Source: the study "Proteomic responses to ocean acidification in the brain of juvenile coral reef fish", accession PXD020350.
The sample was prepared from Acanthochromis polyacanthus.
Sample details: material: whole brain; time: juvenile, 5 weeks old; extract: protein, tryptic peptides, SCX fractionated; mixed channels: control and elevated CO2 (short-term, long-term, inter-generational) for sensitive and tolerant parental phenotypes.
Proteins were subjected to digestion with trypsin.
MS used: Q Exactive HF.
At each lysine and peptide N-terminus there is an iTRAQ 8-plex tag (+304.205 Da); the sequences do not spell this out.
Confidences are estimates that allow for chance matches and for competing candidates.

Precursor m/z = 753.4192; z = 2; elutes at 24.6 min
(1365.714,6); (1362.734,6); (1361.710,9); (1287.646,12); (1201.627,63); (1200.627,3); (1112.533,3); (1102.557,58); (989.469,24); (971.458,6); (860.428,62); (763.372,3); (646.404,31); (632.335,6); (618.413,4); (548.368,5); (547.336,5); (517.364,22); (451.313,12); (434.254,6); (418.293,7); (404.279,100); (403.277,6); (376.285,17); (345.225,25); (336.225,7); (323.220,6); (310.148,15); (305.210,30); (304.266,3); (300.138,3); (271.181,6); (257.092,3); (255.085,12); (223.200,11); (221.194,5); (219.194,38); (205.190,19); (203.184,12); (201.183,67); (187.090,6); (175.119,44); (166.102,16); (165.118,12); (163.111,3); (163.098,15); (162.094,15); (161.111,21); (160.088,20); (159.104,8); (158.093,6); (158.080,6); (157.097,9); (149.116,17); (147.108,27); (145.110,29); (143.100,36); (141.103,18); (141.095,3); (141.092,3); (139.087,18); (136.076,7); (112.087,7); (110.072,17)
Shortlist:
1) VIEPMASEGLR - 0.99
PTMs: only the fixed ones; Calculated mass: 1504.8226 Da; Error: +0.8 ppm; Matched intensity: 42%; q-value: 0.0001; Precursor neutral mass: 1504.824 Da; Order not shown by the fragments: A6-E8, G9-L10
Identified fragments: y(1)+ +R at 175.119, y(3)+ +GL at 345.225, y(6)+ +ASE at 632.335, y(7)+ +M at 763.372, y(8)+ +P at 860.428, y(9)+ +E at 989.469, y(10)+ +I at 1102.557, b(1)+ +V at 404.279, b(2)+ +I at 517.364, b(3)+ +E at 646.404, y(1)-NH3+ at 158.093, y(2)-NH3+ at 271.181, y(9)-H2O+ at 971.458, b(9)-H2O+ at 1200.627, a(1)+ at 376.285, a(3)+ at 618.413, internal-PMA at 300.138, immonium R-NH3 at 112.087, tag ion at 305.210